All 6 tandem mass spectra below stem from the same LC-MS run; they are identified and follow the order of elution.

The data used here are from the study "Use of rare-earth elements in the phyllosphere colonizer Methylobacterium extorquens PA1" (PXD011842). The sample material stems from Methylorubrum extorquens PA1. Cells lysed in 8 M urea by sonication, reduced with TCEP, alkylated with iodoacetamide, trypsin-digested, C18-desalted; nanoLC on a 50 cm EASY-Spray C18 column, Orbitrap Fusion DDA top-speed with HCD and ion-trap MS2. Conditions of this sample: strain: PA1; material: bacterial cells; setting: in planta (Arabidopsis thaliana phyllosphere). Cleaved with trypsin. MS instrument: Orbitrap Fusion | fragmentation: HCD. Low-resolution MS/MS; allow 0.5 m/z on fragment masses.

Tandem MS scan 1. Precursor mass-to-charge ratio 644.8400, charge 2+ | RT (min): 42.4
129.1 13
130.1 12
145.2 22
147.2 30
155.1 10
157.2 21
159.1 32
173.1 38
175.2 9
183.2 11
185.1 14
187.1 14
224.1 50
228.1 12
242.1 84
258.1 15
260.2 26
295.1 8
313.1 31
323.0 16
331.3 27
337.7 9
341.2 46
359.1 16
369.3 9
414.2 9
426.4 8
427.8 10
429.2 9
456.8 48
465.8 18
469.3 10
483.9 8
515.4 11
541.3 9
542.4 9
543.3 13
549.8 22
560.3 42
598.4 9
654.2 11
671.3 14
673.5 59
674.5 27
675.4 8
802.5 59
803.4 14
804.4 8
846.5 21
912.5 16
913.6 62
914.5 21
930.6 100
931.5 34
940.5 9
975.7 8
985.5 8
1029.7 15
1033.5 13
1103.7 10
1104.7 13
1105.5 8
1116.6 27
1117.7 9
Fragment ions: 147.2 y1, 331.3 y3, 560.3 y5, 673.5 y6, 802.5 y7, 930.6 y8, 465.8 y8^2, 515.4 y9^2, 1116.6 y10, 173.1 b2, 359.1 b4, 129.1 y1-18, 543.3 y5-17, 912.5 y8-18, 155.1 b2-18, 242.1 b3-18, 341.2 b4-18, 469.3 b5-18, 940.5 b9-18, 145.2 a2, 260.2 b3 or y2, 674.5 y6 13C, 803.4 y7 13C, 931.5 y8 13C, 1117.7 y10 13C
Potential peptides:
  ATSVQEINDAIK: 99%
Chemical formula: C54H93N15O21
Intensity explained: 55%
Cleavages seen: 8 of 11
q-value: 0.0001

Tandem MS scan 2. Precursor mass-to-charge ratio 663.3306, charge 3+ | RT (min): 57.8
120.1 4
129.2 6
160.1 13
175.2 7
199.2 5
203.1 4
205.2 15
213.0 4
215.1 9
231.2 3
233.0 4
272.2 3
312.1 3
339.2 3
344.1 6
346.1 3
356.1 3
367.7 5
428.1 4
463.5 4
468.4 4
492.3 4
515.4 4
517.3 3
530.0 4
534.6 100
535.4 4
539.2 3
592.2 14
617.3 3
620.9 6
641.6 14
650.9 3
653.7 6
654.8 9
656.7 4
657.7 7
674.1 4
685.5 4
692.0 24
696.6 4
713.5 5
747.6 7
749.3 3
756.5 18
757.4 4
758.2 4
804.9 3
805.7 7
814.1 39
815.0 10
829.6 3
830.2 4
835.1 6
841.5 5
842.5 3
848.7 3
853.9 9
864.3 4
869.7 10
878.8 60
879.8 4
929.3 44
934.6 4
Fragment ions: 175.2 y1, 515.4 y5, 685.5 y7, 841.5 y8, 534.6 y10^2, 592.2 y11^2, 641.6 y12^2, 692.0 y13^2, 756.5 y14^2, 814.1 y15^2, 878.8 y16^2, 929.3 y17^2, 233.0 b2, 869.7 y16-18^2, 215.1 b2-18, 205.2 a2, 842.5 y8 13C
Potential peptides:
  MTEDETVDPERAVAVGLR: 99%
Chemical formula: C82H138N24O31S
Intensity explained: 63%
Cleavages seen: 12 of 17
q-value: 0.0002

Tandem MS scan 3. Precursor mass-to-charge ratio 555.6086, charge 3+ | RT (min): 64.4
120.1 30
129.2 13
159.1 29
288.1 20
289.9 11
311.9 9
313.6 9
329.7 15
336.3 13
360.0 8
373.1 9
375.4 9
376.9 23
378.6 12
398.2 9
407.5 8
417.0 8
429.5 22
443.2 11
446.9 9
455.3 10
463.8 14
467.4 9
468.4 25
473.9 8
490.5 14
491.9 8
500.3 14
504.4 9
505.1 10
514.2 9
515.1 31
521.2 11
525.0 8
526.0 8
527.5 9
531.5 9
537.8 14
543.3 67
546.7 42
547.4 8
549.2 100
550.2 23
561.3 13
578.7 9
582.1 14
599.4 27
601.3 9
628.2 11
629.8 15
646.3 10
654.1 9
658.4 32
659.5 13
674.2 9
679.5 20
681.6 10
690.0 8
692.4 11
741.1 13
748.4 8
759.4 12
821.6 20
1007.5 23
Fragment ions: 490.5 y4, 658.4 y6, 329.7 y6^2, 679.5 y11^2, 759.4 y12^2, 692.4 b5, 821.6 b6, 1007.5 b7, 504.4 b7^2, 129.2 y1-18, 543.3 y5-18 or y9^2, 561.3 y5 or b4-18, 120.1 immonium F, 159.1 immonium W, 659.5 y6 13C
Potential peptides:
  FC(cam)DRLEWPALETK: 99%
Chemical formula: C75H113N19O22S
Intensity explained: 31%
Cleavages seen: 6 of 12
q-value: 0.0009

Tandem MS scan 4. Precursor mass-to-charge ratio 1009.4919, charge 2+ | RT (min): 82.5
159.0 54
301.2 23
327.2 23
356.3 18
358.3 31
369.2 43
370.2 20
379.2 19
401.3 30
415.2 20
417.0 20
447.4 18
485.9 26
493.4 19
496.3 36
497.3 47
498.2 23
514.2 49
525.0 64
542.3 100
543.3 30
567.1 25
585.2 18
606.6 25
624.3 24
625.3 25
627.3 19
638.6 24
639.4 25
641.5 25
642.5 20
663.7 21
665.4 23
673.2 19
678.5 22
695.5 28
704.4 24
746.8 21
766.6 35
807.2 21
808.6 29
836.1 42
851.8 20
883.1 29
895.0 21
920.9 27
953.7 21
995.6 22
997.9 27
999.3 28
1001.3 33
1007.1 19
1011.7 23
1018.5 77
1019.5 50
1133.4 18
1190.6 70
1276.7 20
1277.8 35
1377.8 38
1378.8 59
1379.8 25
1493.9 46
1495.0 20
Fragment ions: 379.2 y3, 493.4 y4, 606.6 y5, 1018.5 y9, 567.1 y10^2, 1276.7 y12, 1377.8 y13, 542.3 b5, 641.5 b6, 624.3 b6-17, 401.3 a4, 159.0 immonium W, 543.3 b5 13C, 1019.5 y9 13C
Potential peptides:
  AGWNLVTSGNPDEALNFGR: 90%
Chemical formula: C88H132N26O29
Intensity explained: 28%
Cleavages seen: 8 of 18
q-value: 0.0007

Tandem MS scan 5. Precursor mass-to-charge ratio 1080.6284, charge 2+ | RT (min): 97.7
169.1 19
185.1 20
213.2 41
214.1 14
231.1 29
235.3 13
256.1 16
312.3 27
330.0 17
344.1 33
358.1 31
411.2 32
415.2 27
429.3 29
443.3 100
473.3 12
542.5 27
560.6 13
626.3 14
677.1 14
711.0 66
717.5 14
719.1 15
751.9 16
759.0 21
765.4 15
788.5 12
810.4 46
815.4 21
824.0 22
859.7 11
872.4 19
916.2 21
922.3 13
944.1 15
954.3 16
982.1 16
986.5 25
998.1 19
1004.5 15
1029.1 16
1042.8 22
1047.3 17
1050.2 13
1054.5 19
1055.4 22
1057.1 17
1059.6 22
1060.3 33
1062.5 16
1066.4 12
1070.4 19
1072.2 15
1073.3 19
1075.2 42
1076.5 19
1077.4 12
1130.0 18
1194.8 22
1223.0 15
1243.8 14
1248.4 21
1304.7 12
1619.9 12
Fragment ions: 473.3 y5, 1194.8 y12, 711.0 y14^2, 810.4 y16^2, 859.7 y17^2, 213.2 b2, 344.1 b3, 443.3 b4, 542.5 b5, 765.4 y8-17, 185.1 a2, 415.2 a4
Potential peptides:
  IVMVVPTPEGQLNPLVLAAAK: 90%
Chemical formula: C99H170N24O27S
Intensity explained: 30%
Cleavages seen: 7 of 20
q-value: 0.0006

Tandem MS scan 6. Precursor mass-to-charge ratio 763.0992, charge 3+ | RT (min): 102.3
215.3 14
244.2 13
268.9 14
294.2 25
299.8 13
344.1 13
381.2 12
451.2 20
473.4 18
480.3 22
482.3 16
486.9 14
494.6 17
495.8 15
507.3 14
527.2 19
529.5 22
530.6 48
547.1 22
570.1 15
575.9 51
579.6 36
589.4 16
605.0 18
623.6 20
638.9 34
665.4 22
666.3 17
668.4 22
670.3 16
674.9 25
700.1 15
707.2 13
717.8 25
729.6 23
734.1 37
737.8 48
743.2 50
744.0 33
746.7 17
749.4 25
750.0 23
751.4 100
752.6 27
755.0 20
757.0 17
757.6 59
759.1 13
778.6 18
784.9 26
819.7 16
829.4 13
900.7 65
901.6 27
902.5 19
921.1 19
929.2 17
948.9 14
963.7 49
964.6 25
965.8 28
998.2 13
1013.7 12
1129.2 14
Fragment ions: 900.7 y8, 1013.7 y9, 751.4 b7, 963.7 b9, 743.2 b14^2, 734.1 b14-18^2, 757.6 precursor-18^3, 752.6 b7 13C, 901.6 y8 13C, 964.6 b9 13C
Potential peptides:
  RPLVVADPDPLTLPEMLAALR: 90%
Chemical formula: C103H175N27O29S
Intensity explained: 29%
Cleavages seen: 5 of 20
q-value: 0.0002